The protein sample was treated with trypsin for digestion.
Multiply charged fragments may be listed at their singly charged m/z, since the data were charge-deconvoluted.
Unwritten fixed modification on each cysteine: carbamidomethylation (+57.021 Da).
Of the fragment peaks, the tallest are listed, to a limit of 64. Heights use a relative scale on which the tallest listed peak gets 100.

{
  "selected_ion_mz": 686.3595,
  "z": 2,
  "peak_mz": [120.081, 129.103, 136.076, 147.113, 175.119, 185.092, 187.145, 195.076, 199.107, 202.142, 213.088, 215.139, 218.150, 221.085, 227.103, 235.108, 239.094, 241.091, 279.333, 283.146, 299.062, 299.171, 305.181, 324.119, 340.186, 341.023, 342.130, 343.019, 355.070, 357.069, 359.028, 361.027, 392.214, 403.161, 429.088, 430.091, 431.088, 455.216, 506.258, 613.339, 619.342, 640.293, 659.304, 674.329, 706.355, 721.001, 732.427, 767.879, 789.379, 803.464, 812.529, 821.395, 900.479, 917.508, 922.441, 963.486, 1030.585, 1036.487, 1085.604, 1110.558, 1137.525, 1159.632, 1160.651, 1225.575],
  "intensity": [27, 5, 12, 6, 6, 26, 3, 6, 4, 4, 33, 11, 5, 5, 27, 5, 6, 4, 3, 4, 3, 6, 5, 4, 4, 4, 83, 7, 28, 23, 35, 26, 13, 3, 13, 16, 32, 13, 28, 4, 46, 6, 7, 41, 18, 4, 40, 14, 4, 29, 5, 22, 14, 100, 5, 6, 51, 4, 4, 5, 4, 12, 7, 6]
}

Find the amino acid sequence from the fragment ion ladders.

The precursor's neutral mass is 1370.704 Da, given m/z 686.3595 and charge 2+.

Starting from water plus a proton (19.018), the y series reads from the C-terminus:
y1 147.113: +128.095 = K
y2 218.150: +71.037 = A
y3 305.181: +87.031 = S
y4 392.214: +87.033 = S
y5 506.258: +114.044 = N
y6 619.342: +113.084 = L/I
y7 732.427: +113.085 = L/I
y8 803.464: +71.037 = A
y9 917.508: +114.044 = N
y10 1030.585: +113.077 = L/I
y11 1159.632: +129.047 = E
The gap from the last y ion to the whole peptide (MH+) is 212.08, which corresponds to a gap consistent with D + P

With a proton (1.007) as the starting point, the b ladder from the N-terminus reads:
b2 213.088: +212.081 = a gap consistent with D + P
b3 342.130: +129.042 = E
b4 455.216: +113.086 = L/I
b6 640.293: +185.077 = a gap consistent with A + N, or G + Q

Result: {212.081}ELNALLNSSAK, incomplete where a mass is shown. Leu and Ile weigh the same, so both are written L.

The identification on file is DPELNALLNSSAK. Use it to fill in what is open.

212.081 Da is DP, whose residues add up to 212.080.
Calculated mass 1370.704 Da; observed 1370.704 Da.

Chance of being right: 0.99
Fragment matches: 129.103 (y(1)-H2O) | 147.113 (y(1)) | 185.092 (a(2)) | 195.076 (b(2)-H2O) | 199.107 (internal-PE-CO) | 213.088 (b(2)) | 218.150 (y(2)) | 227.103 (internal-PE) | 299.171 (internal-LNA) | 305.181 (y(3)) | 324.119 (b(3)-H2O) | 340.186 (internal-PEL) | 342.130 (b(3)) | 392.214 (y(4)) | 455.216 (b(4)) | 506.258 (y(5)) | 619.342 (y(6)) | 640.293 (b(6)) | 732.427 (y(7)) | 803.464 (y(8)) | 900.479 (y(9)-NH3) | 917.508 (y(9)) | 963.486 (b(9)-NH3) | 1030.585 (y(10)) | 1159.632 (y(11))